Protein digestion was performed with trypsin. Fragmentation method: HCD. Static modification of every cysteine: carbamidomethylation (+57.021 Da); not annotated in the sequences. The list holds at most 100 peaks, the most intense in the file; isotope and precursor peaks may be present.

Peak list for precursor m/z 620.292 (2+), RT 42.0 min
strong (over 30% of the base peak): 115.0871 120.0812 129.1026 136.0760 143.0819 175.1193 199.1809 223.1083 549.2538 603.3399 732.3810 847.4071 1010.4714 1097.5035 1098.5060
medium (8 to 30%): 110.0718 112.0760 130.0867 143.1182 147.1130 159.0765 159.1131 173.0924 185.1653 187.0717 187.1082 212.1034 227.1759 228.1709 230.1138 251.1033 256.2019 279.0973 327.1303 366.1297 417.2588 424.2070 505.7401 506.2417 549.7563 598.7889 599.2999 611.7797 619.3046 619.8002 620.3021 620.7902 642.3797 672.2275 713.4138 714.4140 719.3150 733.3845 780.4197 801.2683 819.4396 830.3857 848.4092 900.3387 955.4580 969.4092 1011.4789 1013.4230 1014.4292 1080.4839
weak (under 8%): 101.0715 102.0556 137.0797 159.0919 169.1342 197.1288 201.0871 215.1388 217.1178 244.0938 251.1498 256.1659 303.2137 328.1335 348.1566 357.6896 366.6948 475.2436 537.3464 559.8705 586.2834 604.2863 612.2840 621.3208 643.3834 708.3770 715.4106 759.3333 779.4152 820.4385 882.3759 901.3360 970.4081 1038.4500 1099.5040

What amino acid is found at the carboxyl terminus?
Lysine, written K.

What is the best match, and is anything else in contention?
(+43.01)-VSYDEWNRK
Confidence: very strong, 99%

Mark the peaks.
{"102.0556": "imm. E", "115.0871": "a1", "129.1026": "y1-H2O", "130.0867": "y1-NH3", "136.0760": "imm. Y", "137.0797": "imm. Y 13C", "143.0819": "b1", "147.1130": "y1", "159.0919": "imm. W", "212.1034": "b2-H2O", "223.1083": "int. SY-CO", "230.1138": "b2", "251.1033": "int. SY", "279.0973": "int. YD", "303.2137": "y2", "357.6896": "y5-H2O 2+", "366.1297": "int. SYD", "366.6948": "y5 2+", "417.2588": "y3", "424.2070": "y6 2+", "505.7401": "y7 2+", "506.2417": "y7 2+ 13C", "549.2538": "y8 2+", "549.7563": "y8 2+ 13C", "603.3399": "y4", "611.7797": "p-NH3 2+", "612.2840": "p-NH3 2+ 13C", "732.3810": "y5", "733.3845": "y5 13C", "830.3857": "y6-NH3", "847.4071": "y6", "848.4092": "y6 13C", "1010.4714": "y7", "1011.4789": "y7 13C", "1080.4839": "y8-NH3", "1097.5035": "y8", "1098.5060": "y8 13C", "1099.5040": "y8 13C2"}

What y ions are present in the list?
y1, y2, y3, y4, y5, y6, y7 and y8.

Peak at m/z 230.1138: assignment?
For m/z 230.1138, the assignment is b2: the first 2 residues (VS), charge 1+.

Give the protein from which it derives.
Glycogen debranching enzyme (AGL, P35573), residues 1322 to 1330.